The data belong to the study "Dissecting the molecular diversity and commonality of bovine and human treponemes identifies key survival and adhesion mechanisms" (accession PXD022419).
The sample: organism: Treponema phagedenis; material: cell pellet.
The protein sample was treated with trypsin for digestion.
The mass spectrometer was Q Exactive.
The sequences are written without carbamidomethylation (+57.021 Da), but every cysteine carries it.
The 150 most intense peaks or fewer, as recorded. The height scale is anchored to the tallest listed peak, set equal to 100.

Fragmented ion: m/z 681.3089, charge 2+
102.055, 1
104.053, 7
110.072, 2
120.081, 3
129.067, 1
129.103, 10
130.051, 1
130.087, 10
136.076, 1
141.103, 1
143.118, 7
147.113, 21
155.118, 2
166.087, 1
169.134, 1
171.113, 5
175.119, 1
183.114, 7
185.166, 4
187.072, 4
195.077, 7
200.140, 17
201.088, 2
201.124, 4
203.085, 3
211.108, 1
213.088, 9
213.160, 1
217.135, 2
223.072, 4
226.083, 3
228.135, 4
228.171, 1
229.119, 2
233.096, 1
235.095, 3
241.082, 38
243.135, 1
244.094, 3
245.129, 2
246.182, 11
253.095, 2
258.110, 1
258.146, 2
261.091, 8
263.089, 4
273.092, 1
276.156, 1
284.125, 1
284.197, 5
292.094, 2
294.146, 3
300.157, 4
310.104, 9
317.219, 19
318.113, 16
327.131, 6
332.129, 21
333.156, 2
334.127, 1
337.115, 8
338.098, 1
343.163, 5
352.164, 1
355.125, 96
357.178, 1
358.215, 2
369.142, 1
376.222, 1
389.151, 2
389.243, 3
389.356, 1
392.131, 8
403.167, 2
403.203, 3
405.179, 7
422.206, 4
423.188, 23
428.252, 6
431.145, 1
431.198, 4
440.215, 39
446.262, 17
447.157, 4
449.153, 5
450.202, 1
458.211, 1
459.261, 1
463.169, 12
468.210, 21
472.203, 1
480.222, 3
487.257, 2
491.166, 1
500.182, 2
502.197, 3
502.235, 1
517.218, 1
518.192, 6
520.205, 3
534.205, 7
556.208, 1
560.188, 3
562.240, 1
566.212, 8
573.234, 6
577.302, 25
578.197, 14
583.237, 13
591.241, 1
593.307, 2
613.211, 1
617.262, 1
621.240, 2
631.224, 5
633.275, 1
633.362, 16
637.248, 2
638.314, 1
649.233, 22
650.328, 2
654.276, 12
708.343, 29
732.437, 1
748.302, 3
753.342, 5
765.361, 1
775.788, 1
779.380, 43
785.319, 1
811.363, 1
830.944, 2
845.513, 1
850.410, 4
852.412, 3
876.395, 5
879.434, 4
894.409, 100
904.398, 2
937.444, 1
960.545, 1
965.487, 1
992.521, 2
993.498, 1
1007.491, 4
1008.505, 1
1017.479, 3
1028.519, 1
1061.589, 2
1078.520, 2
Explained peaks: 147.113 = y1 +K, 246.182 = y2 +V, 317.219 = y3 +A, 446.262 = y4 +E, 577.302 = y5 +M, 708.343 = y6 +M, 779.380 = y7 +A, 894.409 = y8 +D, 1007.491 = y9 +I, 241.082 = b2 +(-17.03)-QE, 355.125 = b3 +N, 468.210 = b4 +I, 583.237 = b5 +D, 654.276 = b6 +A, 785.319 = b7 +M, 129.103 = y1-H2O, 130.087 = y1-NH3, 228.171 = y2-H2O, 428.252 = y4-H2O, 876.395 = y8-H2O, 223.072 = b2-H2O, 337.115 = b3-H2O, 338.098 = b3-NH3, 450.202 = b4-H2O, 566.212 = b5-NH3, 637.248 = b6-NH3, 213.088 = a2, 327.131 = a3, 440.215 = a4, 143.118 = int AV-CO, 171.113 = int AV, 187.072 = int DA, 200.140 = int NI-CO, 201.088 = int EA, 201.124 = int ID-CO, 203.085 = int AM, 226.083 = int EN-H2O, 228.135 = int NI, 229.119 = int ID, 233.096 = int ME-CO, 235.095 = int MM-CO, 244.094 = int EN, 261.091 = int ME, 263.089 = int MM, 300.157 = int IDA, 318.113 = int DAM, 332.129 = int MEA, 334.127 = int AMM, 343.163 = int NID, 357.178 = int ENI, 392.131 = int MME, 431.198 = int IDAM, 449.153 = int DAMM, 463.169 = int AMME, 472.203 = int ENID, 102.055 = immonium E, 104.053 = immonium M
First choice: (-17.03)-QENIDAMMEAVK
Chance of being right: 0.99
Not ruled out: none found
Mods: cyclisation to pyroglutamate on the N-terminus
Bond coverage: 10 of 11
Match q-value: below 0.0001
Stretches of unproven order: Q1-E2
Likely interfering peptide: DHVQLGEALDIVDFDAGTK, 3+, precursor 681.67. Ions: 253.095 = b2, 352.164 = b3, 376.222 = y4, 480.222 = b4, 593.307 = b5, 638.314 = y6, 650.328 = b6, 753.342 = y7, 850.410 = b8, 852.412 = y8, 1078.520 = b10